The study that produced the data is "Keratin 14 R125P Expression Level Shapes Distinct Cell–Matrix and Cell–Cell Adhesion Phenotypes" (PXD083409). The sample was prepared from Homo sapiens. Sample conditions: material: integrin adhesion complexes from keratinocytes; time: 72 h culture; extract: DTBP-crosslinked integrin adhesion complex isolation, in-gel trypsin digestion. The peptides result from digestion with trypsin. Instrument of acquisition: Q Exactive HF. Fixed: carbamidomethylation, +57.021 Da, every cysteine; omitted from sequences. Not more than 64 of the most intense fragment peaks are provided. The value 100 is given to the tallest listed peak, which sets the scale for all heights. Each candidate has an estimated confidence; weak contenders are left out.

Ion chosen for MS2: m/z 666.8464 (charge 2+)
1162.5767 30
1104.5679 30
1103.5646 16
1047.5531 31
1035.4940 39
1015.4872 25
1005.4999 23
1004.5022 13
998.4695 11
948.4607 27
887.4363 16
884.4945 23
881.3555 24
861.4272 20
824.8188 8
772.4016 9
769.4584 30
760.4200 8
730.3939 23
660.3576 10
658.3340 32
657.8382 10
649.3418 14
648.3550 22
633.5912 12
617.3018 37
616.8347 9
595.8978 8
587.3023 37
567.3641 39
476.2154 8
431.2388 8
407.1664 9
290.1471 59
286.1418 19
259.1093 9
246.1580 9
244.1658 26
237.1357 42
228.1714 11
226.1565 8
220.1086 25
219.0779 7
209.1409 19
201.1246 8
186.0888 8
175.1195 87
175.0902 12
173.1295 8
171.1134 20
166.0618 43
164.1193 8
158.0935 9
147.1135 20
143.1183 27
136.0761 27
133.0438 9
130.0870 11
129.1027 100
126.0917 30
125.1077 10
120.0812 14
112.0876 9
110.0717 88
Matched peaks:
175.1195,y_1
567.3641,y_5
769.4584,y_7
884.4945,y_8
1047.5531,y_9
1162.5767,y_10
171.1134,b_1
286.1418,b_2
158.0935,y_1-NH3
143.1183,a_1
657.8382,prec-H2O++
658.3340,prec-NH3++
112.0876,R-NH3 immonium
136.0761,Y immonium
ID: [+42.0106]-KDYDTTPPVVR (80%); else K[+42.0106]DYDTTPPVVR (10%)
Taxon: Bos taurus
Precursor neutral mass: 1331.678 Da